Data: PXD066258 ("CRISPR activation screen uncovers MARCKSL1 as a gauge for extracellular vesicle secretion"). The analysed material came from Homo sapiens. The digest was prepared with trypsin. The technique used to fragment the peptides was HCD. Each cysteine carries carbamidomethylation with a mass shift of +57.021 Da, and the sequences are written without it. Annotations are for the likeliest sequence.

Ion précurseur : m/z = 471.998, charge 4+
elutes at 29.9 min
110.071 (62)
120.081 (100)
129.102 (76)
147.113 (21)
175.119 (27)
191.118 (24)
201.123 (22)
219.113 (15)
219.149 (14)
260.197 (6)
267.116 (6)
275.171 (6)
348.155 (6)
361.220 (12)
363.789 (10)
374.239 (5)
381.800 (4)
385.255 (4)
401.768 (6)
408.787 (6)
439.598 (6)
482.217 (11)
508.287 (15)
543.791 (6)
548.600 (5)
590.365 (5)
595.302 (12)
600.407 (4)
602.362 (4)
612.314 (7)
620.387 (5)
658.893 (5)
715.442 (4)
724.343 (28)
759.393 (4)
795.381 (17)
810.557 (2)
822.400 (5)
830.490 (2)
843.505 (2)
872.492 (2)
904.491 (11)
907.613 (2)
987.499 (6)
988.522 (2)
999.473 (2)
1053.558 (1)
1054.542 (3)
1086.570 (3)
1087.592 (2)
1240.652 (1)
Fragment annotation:
175.119: y1 +R
361.220: y3 +SV
508.287: y4 +F
759.393: y6 +NH
987.499: y8 +DL
1086.570: y9 +V
543.791: y9 2+
612.314: y10 2+ +H
822.400: y14 2+
548.600: y14 3+
201.123: int. IS
110.071: imm(H)
120.081: imm(F)
Peptide: KISADFHVDLNHFSVR - near certain
Modifications: none
Formula: C85H129N25O24
Share of listed intensity explained: 44%
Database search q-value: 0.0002
Neutral mass: 1883.963 Da
Order not shown by the fragments: K1-I2, S3-F6, D9-L10, N11-H12, S14-V15